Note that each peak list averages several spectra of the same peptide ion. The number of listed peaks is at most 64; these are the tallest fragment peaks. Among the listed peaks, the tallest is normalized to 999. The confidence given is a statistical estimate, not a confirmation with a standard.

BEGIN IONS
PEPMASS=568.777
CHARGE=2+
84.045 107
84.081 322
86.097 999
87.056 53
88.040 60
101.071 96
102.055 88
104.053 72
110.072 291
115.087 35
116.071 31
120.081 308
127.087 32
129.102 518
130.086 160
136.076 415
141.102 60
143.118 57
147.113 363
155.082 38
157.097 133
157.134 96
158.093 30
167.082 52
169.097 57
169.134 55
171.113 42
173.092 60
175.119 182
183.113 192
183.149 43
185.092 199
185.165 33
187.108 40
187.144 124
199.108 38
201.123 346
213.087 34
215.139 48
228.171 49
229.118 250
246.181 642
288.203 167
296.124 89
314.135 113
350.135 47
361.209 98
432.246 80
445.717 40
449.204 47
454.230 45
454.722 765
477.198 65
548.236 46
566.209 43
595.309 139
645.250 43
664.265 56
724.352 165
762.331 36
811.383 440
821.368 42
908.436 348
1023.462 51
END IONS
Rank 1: LDPSEYAN(deam)VK
Probability correct: 0.99
Calculated mass: 1135.5397 Da
Taxon: Escherichia coli
Residues whose order the peaks leave open: none
Peak assignments: 86.10 = L/I immonium, 454.72 = y8++, 246.18 = y2, 129.10 = y1-H2O, 811.38 = y7, 136.08 = Y immonium, 147.11 = y1, 908.44 = y8, 201.12 = a2, 84.08 = K-NH3 immonium, 229.12 = b2, 185.09 = int PS, 724.35 = y6, 130.09 = y1-NH3, 595.31 = y5, 157.10 = int PS-CO, 314.14 = int PSE, 84.05 = E-H2O immonium, 361.21 = y3, 296.12 = int PSE-H2O, 102.06 = E immonium, 432.25 = y4, 477.20 = int PSEY, 88.04 = D immonium, 167.08 = int PS-H2O, 1023.46 = y9, 228.17 = y2-H2O, 449.20 = int YAN(deam)V, 350.14 = int YAN(deam), 548.24 = int PSEYA, 445.72 = y8-H2O++, 213.09 = int DP

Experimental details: Sample: Escherichia coli. Fragmentation used: HCD.